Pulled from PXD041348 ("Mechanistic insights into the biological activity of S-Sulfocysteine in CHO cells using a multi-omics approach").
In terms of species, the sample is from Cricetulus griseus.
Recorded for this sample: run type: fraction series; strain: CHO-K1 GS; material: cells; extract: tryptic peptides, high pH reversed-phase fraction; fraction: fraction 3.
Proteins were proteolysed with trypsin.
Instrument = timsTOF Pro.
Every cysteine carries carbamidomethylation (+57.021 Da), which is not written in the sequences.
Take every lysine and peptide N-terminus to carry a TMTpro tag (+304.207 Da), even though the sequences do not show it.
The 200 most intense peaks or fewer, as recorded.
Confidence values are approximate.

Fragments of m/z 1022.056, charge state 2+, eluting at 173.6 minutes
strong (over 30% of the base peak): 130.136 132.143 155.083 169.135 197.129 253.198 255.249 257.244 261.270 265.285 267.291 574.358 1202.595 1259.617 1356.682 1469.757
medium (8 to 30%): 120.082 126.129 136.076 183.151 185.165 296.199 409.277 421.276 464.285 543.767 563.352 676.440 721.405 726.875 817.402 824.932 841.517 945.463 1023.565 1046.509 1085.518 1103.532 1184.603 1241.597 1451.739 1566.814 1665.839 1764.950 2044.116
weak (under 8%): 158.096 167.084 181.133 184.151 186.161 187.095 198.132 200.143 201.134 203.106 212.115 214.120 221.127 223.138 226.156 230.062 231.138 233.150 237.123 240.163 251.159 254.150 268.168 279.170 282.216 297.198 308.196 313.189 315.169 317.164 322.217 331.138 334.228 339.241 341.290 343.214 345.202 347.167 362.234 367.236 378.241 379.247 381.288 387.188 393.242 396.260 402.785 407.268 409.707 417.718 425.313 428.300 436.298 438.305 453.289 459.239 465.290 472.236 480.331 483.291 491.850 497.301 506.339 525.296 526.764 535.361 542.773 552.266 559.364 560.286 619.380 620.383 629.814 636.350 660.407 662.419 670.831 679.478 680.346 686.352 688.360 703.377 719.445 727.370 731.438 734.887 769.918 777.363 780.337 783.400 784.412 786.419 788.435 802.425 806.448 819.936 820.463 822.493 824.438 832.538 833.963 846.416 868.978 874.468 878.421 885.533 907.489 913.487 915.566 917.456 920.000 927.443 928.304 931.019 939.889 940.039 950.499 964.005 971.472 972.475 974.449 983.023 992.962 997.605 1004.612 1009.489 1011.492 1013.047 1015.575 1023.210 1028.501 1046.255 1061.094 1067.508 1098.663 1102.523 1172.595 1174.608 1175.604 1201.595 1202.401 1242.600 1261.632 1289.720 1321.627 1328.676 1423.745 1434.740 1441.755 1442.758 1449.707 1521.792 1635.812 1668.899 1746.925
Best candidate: GYYEQTGVGPLPVVLF (0.99)
PTMs: only the fixed ones
Chemical formula: C92[13C]7H148N18[15N]2O26
Bonds covered: 14 of 15
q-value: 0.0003
Marked peaks:
immonium F	120.082
reporter ion	126.129
reporter ion	130.136
reporter ion	132.143
immonium Y	136.076
int GP	155.083
int PV-CO	169.135
int PV	197.129
int PV 13C	198.132
int GVG	214.120
int VGP	254.150
y2	279.170
int PVV	296.199
int PLP	308.196
b1	362.234
int VGPL	367.236
y3	378.241
y3 13C	379.247
int LPVV	409.277
a2	497.301
b2	525.296
y5	574.358
b3	688.360
b4	817.402
y8	841.517
b5-H2O	927.443
b5	945.463
y10	997.605
precursor-H2O^2	1013.047
b6-H2O	1028.501
b6	1046.509
b7-H2O	1085.518
y11	1098.663
b7	1103.532
a8	1174.608
a8 13C	1175.604
b8-H2O	1184.603
b8	1202.595
b9-H2O	1241.597
b9-H2O 13C	1242.600
b9	1259.617
a10	1328.676
b10	1356.682
a11	1441.755
a11 13C	1442.758
b11-H2O	1451.739
b11	1469.757
b12	1566.814
b14-H2O	1746.925
b14	1764.950